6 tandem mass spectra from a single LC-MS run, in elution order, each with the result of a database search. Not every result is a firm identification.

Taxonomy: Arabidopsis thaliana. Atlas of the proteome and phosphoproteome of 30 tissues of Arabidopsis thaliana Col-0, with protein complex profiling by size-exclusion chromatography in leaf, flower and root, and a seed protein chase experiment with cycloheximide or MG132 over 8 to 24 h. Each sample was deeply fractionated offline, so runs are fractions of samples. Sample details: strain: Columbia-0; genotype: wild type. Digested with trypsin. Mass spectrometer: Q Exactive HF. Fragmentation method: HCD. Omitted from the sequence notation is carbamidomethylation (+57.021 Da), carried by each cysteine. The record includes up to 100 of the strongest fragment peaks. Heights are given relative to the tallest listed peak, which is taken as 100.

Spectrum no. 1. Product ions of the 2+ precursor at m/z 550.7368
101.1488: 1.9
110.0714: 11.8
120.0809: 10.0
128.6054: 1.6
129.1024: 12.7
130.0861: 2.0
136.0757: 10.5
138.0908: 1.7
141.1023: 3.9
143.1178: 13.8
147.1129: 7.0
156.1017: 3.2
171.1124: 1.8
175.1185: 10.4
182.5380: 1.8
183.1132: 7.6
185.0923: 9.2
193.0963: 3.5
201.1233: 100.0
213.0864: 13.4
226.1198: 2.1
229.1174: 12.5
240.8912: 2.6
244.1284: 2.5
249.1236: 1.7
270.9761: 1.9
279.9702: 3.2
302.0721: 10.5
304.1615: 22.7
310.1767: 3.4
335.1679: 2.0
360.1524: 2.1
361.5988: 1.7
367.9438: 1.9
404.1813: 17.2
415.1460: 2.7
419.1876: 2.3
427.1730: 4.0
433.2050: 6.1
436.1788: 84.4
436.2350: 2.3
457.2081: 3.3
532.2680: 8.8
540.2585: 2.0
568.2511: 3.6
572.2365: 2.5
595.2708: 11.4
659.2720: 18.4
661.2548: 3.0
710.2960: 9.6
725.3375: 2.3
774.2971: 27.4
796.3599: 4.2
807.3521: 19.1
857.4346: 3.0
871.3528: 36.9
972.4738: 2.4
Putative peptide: DLPDSDM[+15.9949]YK at M+1, confident
Mods: oxidation on M7
Observed mass: 1099.459 Da (M+1 peak)
Peak annotations:
129.10 y1-H2O
130.09 y1-NH3
136.08 immonium Y
147.11 y1
185.09 int PD-CO
201.12 a2
213.09 int PD
229.12 b2
310.18 y2
404.18 y7-CH4SO++
415.15 int PDSD
427.17 y7-H2O++
436.18 y7++
457.21 y3
572.24 y4
595.27 y5-CH4SO
659.27 y5
710.30 y6-CH4SO
774.30 y6
807.35 y7-CH4SO
871.35 y7

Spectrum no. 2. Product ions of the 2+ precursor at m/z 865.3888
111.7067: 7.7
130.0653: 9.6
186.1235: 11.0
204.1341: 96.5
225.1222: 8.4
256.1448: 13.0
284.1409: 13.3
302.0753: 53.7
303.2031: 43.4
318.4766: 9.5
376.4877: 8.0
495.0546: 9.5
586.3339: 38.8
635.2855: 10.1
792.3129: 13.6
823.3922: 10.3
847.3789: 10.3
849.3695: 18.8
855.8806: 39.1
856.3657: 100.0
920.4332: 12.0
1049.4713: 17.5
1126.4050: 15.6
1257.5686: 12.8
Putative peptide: QLDDAHESSCPWVGK at M+1, probable
Mods: only the fixed ones
Observed mass: 1728.763 Da (M+1 peak)
Peak annotations:
186.12 y2-H2O
204.13 y2
225.12 b2-NH3
256.14 int PW-CO
284.14 int PW
303.20 y3
586.33 y5
792.31 b7-NH3
855.88 precursor-H2O++
856.37 precursor-NH3++
920.43 y8
1049.47 y9
1126.41 b10-NH3
1257.57 y11

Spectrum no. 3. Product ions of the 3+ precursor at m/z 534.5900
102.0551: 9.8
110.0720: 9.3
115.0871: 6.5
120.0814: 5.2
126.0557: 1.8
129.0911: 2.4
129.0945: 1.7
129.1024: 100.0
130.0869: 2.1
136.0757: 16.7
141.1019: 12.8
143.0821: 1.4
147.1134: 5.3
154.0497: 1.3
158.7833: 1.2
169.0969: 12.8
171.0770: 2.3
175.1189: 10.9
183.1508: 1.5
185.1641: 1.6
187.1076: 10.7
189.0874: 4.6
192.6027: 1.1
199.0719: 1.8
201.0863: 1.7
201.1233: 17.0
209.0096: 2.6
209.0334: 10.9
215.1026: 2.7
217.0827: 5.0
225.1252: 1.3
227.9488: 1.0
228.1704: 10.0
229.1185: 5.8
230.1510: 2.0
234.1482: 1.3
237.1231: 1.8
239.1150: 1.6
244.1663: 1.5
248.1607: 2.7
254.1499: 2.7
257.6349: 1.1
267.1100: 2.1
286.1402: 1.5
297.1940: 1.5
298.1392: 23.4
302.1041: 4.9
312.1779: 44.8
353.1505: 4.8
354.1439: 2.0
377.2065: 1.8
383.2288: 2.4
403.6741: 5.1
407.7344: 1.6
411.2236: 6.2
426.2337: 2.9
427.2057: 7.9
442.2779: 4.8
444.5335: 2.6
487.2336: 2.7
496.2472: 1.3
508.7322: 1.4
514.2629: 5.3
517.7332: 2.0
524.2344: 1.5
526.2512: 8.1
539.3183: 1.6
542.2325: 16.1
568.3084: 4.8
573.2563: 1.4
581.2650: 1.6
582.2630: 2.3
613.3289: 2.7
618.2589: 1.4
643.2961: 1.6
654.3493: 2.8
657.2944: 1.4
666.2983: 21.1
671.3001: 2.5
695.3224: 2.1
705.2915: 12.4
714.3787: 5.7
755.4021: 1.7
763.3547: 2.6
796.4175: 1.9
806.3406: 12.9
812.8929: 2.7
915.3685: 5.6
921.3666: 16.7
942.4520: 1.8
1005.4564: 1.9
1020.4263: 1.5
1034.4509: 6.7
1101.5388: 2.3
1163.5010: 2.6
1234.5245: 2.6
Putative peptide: [+43.0058]-VKPAEIDTYDDHR, probable
Mods: carbamylation on the N-terminus
Precursor mass error: +0.0 ppm
Observed mass: 1600.748 Da
Peak annotations:
102.06 immonium E
110.07 immonium H
115.09 a1
136.08 immonium Y
143.08 b1
175.12 y1
254.15 b2-NH3
297.19 int KPA
298.14 int PAE
312.18 y2
353.15 y5++
403.67 y6++
411.22 int PAEI
426.23 int KPAE
427.21 y3
444.53 y11+++
487.23 y12+++
508.73 y8-H2O++
517.73 y8++
526.25 int PAEID
542.23 y4
568.31 b5
573.26 y9-H2O++
657.29 y11-H2O++
666.30 y11++
705.29 y5
796.42 b7
806.34 y6
921.37 y7
1034.45 y8
1163.50 y9
1234.52 y10

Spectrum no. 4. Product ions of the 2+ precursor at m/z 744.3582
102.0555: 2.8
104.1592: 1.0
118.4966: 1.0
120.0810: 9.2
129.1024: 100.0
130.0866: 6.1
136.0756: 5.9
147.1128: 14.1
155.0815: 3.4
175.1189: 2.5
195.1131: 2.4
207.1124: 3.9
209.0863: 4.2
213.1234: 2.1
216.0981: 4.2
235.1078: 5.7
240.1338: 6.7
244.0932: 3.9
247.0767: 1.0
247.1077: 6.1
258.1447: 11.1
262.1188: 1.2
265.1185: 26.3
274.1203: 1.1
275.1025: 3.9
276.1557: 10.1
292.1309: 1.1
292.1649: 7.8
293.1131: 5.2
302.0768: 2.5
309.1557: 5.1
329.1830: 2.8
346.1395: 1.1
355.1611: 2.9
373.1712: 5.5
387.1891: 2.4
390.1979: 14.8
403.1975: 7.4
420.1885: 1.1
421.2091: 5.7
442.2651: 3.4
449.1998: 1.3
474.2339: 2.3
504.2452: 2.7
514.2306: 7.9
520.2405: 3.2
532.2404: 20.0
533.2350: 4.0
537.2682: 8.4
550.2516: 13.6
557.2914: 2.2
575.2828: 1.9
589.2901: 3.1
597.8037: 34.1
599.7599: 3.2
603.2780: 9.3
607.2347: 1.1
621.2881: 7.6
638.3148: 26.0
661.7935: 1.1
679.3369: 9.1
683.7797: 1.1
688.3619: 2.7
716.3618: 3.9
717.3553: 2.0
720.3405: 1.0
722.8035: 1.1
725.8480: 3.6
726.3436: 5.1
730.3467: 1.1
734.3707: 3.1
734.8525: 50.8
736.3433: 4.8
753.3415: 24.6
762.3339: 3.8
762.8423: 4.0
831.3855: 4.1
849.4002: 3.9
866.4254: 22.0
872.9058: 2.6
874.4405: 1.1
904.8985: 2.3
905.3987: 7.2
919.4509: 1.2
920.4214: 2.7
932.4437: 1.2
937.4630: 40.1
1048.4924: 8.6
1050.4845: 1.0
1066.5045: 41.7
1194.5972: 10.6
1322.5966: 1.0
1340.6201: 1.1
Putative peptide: EYKEALDTFNEK at M+1, confident
Mods: none
Observed mass: 1486.702 Da (M+1 peak)
Peak annotations:
102.06 a1
120.08 immonium F
129.10 y1-H2O
130.09 y1-NH3
136.08 immonium Y
147.11 y1
216.10 int NE-CO
244.09 int NE
258.14 y2-H2O
262.12 int FN
265.12 a2
275.10 b2-H2O
276.16 y2
292.16 int YK
293.11 b2
329.18 int KEA
373.17 y3-NH3
390.20 y3
403.20 b3-H2O
421.21 b3
442.27 int KEAL
520.24 y4-NH3
532.24 b4-H2O
537.27 y4
550.25 b4
589.29 y10-NH3++
597.80 y10++
603.28 b5-H2O
621.29 b5
638.31 y5
661.79 b11-H2O++
679.34 y11++
716.36 b6-H2O
734.37 b6
734.85 precursor-H2O++
753.34 y6
831.39 b7-H2O
849.40 b7
866.43 y7
919.45 y8-H2O
932.44 b8-H2O
937.46 y8
1048.49 y9-H2O
1066.50 y9
1194.60 y10
1322.60 b11-H2O

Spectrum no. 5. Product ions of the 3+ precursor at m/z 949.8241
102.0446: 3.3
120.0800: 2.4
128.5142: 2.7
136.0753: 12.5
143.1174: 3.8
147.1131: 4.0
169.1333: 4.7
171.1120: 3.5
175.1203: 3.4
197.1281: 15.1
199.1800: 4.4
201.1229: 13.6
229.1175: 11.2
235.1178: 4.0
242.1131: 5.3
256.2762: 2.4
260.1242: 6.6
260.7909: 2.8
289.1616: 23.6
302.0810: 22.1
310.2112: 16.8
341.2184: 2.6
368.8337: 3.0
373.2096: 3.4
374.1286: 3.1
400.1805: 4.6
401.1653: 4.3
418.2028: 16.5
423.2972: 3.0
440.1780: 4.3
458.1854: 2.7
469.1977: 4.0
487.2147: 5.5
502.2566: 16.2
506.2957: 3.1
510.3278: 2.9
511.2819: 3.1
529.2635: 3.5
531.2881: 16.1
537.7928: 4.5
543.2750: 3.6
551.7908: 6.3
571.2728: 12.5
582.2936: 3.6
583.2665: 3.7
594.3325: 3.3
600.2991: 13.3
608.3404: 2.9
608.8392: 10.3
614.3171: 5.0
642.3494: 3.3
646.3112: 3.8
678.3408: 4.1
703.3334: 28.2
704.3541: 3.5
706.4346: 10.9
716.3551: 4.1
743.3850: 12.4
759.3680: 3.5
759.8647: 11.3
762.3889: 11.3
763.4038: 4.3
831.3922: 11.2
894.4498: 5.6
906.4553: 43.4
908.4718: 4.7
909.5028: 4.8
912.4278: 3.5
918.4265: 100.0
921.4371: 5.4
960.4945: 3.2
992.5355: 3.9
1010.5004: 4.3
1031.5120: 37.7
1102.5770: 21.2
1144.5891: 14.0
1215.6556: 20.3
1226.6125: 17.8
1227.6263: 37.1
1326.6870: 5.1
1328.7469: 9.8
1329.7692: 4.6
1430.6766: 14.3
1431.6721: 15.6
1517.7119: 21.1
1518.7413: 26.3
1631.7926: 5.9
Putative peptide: VEGDKTLYPVLLSN[+0.9840]GNLISQGDIEGGR at M+2, likely; else VEGDKTLYPVLLSNGN[+0.9840]LISQGDIEGGR at M+2, unlikely
Observed mass: 2846.450 Da (M+2 peak)
Peak annotations (top candidate):
136.08 immonium Y
169.13 int PV-CO
175.12 y1
197.13 int PV
201.12 a2
229.12 b2
289.16 y3
310.21 int PVL
341.22 int NLI
374.13 int SN[+0.9840]GN
400.18 int N[+0.9840]GNL
401.17 b4
418.20 y4
423.30 int PVLL
502.26 b9++
506.30 int KTLY
510.33 int PVLLS
529.26 b5
531.29 y5
543.28 b10-NH3++
551.79 b10++
608.34 b11++
608.84 b11++ 13C
646.31 y6
703.33 y7
743.39 b7
759.37 y15++
759.86 y15++ 13C
831.39 y8
906.46 b8
918.43 y9
1031.51 y10
1102.58 b10
1144.59 y11
1215.66 b11
1328.75 b12
1430.68 y14
1431.67 y14 13C
1517.71 y15

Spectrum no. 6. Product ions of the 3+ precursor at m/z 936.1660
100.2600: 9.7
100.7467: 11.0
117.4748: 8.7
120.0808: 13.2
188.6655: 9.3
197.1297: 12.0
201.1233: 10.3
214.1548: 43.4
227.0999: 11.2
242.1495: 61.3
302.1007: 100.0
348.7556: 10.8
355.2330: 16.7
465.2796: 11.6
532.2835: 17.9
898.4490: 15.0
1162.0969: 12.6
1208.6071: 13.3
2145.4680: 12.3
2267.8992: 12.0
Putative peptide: QILQPTDVTLLSEIDLQGVSWHQGK at M+1, possible
Observed mass: 2805.476 Da (M+1 peak)
Peak annotations:
214.15 a2
242.15 b2
355.23 b3
465.28 b4-H2O
898.45 y8
1162.10 y21++